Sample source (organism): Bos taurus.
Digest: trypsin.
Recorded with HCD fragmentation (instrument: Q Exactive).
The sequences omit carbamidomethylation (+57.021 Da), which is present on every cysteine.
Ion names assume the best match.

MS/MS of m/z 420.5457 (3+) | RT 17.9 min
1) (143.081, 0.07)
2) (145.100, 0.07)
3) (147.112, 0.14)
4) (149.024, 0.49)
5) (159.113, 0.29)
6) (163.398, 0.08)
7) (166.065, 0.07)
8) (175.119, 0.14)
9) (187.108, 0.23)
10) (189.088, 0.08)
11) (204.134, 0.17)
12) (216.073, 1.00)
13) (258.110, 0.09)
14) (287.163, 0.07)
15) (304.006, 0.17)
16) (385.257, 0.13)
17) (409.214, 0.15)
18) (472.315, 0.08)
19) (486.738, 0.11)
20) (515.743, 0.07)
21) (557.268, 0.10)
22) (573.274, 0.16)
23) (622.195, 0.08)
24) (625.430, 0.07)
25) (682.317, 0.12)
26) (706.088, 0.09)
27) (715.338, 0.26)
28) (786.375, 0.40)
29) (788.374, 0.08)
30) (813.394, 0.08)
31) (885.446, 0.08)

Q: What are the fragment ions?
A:
m/z 147.112: y1 +K
m/z 204.134: y2 +G
m/z 557.268: y5 +HTD
m/z 715.338: y7 +SA
m/z 786.375: y8 +A
m/z 885.446: y9 +V
m/z 486.738: y10++ +S
m/z 187.108: b2 +VS
m/z 159.113: a2

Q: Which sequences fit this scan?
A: VSTSVASAHTDGK (0.99)

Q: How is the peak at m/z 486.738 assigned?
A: It is y10++ at m/z 486.738: the last 10 residues (SVASAHTDGK), charge 2+.

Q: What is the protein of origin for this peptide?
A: Centromere protein L (CENPL, Q5EA18), residues 309 to 321.

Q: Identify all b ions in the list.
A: b2.